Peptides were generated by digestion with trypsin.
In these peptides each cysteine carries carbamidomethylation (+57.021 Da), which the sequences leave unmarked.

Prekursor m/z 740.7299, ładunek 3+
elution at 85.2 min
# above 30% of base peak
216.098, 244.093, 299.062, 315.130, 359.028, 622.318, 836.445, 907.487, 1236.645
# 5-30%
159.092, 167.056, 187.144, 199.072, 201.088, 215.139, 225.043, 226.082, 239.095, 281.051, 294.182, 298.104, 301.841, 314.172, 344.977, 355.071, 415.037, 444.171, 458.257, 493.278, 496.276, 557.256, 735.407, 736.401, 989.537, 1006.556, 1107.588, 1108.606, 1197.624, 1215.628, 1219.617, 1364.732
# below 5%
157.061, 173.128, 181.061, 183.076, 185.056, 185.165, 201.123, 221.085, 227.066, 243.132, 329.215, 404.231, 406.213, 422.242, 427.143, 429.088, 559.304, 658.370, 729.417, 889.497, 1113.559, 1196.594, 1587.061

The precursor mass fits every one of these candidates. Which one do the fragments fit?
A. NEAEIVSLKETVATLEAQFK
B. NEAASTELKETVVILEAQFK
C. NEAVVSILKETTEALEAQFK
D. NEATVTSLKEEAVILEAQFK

A
Count the b and y ions that match: 16 for A, 7 for B, 7 for C and 7 for D.

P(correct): 0.99
Interpreted peaks:
244.09  b2
216.10  a2
907.49  y8
836.45  y7
622.32  y5
1236.65  y11
315.13  b3
493.28  y4
444.17  b4
1364.73  y12
226.08  b2-H2O
735.41  y6
1006.56  y9
294.18  y2
1107.59  y10
989.54  y9-NH3
314.17  AEI internal
201.09  EA internal
557.26  b5
298.10  b3-NH3
187.14  TL-CO internal
215.14  TL internal
1219.62  y11-NH3
427.14  b4-NH3
404.23  y3-H2O
201.12  SL internal
1113.56  b10
183.08  EA-H2O internal
227.07  b2-NH3
243.13  EI internal
422.24  y3
173.13  SL-CO internal